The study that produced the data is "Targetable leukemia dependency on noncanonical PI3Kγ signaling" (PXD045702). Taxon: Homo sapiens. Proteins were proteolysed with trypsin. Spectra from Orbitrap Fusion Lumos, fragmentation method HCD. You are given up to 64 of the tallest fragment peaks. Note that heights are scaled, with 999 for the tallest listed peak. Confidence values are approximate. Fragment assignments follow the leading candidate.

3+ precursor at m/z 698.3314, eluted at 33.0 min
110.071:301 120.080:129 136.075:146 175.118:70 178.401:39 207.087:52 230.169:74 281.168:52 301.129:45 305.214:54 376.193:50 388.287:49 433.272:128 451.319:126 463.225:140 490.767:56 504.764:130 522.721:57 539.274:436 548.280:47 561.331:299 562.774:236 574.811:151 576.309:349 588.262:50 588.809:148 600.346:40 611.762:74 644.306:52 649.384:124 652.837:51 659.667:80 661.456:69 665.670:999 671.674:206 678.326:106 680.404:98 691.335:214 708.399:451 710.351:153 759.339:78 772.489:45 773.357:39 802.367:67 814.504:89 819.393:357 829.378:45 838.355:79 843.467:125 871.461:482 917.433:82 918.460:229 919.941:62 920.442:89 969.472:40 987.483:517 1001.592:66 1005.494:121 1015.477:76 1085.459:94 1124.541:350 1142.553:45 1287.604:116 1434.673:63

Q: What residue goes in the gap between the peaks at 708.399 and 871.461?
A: Here the gap is 163.062, a match for tyrosine (Y) with its residue mass of 163.063.

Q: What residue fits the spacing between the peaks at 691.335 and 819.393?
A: The observed gap, 128.058, agrees with the residue mass of glutamine (Q), 128.059.

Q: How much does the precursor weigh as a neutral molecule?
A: With 1.00728 as the proton mass, (m/z − 1.00728) × 3 = 2091.972 Da.

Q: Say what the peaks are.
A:
m/z 175.118: y1 +R
m/z 376.193: y4 +GGS
m/z 463.225: y5 +S
m/z 576.309: y6 +L
m/z 691.335: y7 +D
m/z 819.393: y8 +Q
m/z 918.460: y9 +V
m/z 1085.459: y10 +S[Phospho]
m/z 611.762: y11²⁺ +H
m/z 433.272: b1 +[TMTpro]-Q
m/z 561.331: b2 +Q
m/z 708.399: b3 +F
m/z 871.461: b4 +Y
m/z 504.764: b5²⁺ +H
m/z 588.262: b6²⁺ +S[Phospho]
m/z 759.339: b9²⁺ +VQD
m/z 802.367: y8-NH3
m/z 987.483: y10-H3PO4
m/z 1124.541: y11-H3PO4
m/z 562.774: y11-H3PO4²⁺
m/z 1287.604: y12-H3PO4
m/z 644.306: y12-H3PO4²⁺
m/z 1434.673: y13-H3PO4
m/z 539.274: b6-H3PO4²⁺
m/z 588.809: b7-H3PO4²⁺
m/z 652.837: b8-H3PO4²⁺
m/z 710.351: b9-H3PO4²⁺
m/z 680.404: a3
m/z 843.467: a4
m/z 665.670: prec-H3PO4³⁺
m/z 301.129: int. YH
m/z 110.071: imm(H)
m/z 120.080: imm(F)
m/z 136.075: imm(Y)
m/z 305.214: whole tag

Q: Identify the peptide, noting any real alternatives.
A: {"[TMTpro]-QQFYHS[Phospho]VQDLSGGSR": "firm, 99%"}